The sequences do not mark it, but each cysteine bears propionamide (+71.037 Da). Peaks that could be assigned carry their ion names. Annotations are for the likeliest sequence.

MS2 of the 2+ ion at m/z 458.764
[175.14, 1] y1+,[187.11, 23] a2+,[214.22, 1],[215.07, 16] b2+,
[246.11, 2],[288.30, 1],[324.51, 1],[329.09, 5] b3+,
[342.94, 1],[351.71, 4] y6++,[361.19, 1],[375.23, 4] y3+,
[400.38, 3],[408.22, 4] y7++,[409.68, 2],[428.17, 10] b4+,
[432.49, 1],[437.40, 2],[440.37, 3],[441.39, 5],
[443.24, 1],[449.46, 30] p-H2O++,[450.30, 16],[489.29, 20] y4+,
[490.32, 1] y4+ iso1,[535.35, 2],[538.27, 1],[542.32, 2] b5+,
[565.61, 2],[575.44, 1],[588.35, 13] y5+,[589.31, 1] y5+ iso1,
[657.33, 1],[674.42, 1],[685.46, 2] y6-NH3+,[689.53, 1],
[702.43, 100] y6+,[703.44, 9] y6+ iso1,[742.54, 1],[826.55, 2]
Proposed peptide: TLNVNSLR (99%)
Monoisotopic mass: 915.5138 Da; Cleavages seen: 6 of 7; Neutral mass: 915.513 Da; Order taken from the database: S6-L7

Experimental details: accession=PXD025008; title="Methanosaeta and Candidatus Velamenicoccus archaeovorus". Sample conditions: run type: fraction series; organism: Methanosaeta and Candidatus Velamenicoccus archaeovorus (enrichment culture); material: cells; medium: methanogenic medium with limonene as carbon source; extract: 10 000 S pellet (10kS cells); fraction: gel slice 02. The peptides come from proteins digested with trypsin. Tandem mass spectra were obtained on LTQ Orbitrap Velos by means of CID fragmentation. Fragment m/z values are accurate only to about 0.5.